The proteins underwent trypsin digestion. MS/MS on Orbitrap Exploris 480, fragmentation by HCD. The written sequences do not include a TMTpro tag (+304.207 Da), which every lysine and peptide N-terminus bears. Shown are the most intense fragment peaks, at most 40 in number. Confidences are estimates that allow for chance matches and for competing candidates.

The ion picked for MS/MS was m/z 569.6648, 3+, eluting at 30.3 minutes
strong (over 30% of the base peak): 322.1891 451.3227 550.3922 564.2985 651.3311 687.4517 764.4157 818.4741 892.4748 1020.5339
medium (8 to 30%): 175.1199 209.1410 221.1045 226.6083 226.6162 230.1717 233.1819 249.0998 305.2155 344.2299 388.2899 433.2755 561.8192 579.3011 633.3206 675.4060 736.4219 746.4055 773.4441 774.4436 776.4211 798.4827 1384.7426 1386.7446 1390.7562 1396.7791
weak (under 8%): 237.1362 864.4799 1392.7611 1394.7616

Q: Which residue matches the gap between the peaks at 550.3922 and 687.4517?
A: The spacing of 137.0595 matches histidine (H), whose residue mass is 137.0589.

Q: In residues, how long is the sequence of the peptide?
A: A total of 10 residues.

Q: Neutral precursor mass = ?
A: Subtract 1.00728 from the m/z and multiply the result by 3: 1705.973 Da.

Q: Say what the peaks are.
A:
  451.3227 y1 +K
  550.3922 y2 +V
  687.4517 y3 +H
  344.2299 y3(2+)
  564.2985 b3 +SGD
  651.3311 b4 +S
  764.4157 b5 +I
  892.4748 b6 +Q
  1020.5339 b7 +Q
  579.3011 b8(2+) +H
  798.4827 y4-NH3
  633.3206 b4-H2O
  746.4055 b5-H2O
  736.4219 a5
  864.4799 a6
  209.1410 internal-HV-CO
  237.1362 internal-HV
  305.2155 cleaved tag

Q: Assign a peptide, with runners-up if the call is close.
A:
#1 SGDSIQQHVK	99%

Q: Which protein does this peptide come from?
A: High affinity cAMP-specific and IBMX-insensitive 3',5'-cyclic phosphodiesterase 8B (Pde8b, E9Q4S1), residues 331 to 340.

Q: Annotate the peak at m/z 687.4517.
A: m/z 687.4517: y3, the last 3 residues (HVK), charge 1+.

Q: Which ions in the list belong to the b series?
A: b3, b4, b5, b6, b7 and b8.